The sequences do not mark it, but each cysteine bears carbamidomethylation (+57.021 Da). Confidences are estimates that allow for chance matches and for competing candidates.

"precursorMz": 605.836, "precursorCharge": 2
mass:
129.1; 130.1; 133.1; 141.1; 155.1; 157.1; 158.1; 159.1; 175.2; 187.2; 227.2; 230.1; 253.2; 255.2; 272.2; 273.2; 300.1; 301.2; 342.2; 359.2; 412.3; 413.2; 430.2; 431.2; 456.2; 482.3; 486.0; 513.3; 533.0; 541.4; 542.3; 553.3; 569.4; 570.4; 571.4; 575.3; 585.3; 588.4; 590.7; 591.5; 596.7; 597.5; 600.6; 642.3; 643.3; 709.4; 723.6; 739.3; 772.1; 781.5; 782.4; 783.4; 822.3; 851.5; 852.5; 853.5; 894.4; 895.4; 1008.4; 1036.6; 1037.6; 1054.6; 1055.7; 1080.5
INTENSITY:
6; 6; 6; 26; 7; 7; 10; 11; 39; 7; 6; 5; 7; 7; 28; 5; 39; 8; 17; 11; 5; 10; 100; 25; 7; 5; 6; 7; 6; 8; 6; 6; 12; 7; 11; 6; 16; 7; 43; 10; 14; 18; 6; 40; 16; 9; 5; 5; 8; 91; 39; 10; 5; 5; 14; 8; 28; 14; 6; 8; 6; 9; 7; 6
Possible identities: {"LWIRPDAPSR": "99%"}
Calculated monoisotopic mass: 1209.6618 Da; From protein: Cystathionine beta-synthase (CBS, P35520); Residues: 42-51; Measured neutral mass: 1209.657 Da; Stretches of unproven order: L1-W2, I3-R4, P5-D6, P8-S9
Fragment annotation: 157.1 is y1-H2O | 158.1 is y1-NH3 | 159.1 is immonium W | 175.2 is y1 | 272.2 is a2 | 300.1 is b2 | 342.2 is y3-NH3 | 359.2 is y3 | 412.3 is y4-H2O | 413.2 is b3 or y4-NH3 | 430.2 is y4 | 431.2 is y4+i | 456.2 is y8²⁺ | 541.4 is a4 | 569.4 is b4 | 596.7 is prec-H2O²⁺ | 642.3 is y6 | 643.3 is y6+i | 781.5 is b6 | 782.4 is b6+i | 852.5 is b7 | 853.5 is b7+i | 894.4 is y8-NH3 | 895.4 is y8-NH3+i | 1036.6 is b9 | 1037.6 is b9+i | 1080.5 is y9-NH3

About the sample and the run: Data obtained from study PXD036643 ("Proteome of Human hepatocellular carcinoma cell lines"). Organism: Homo sapiens. Recorded for this sample: run type: fraction series; strain: HCCLM3; material: cultured cells; health: hepatocellular carcinoma; medium: DMEM with 10% fetal bovine serum; extract: whole-cell lysate tryptic peptides, high-pH reversed-phase fractionated; fraction: 6. Enzymatic digestion was performed using trypsin. Measured on Q Exactive HF (HCD). Fragments were measured at unit resolution, so match them within 0.5 m/z.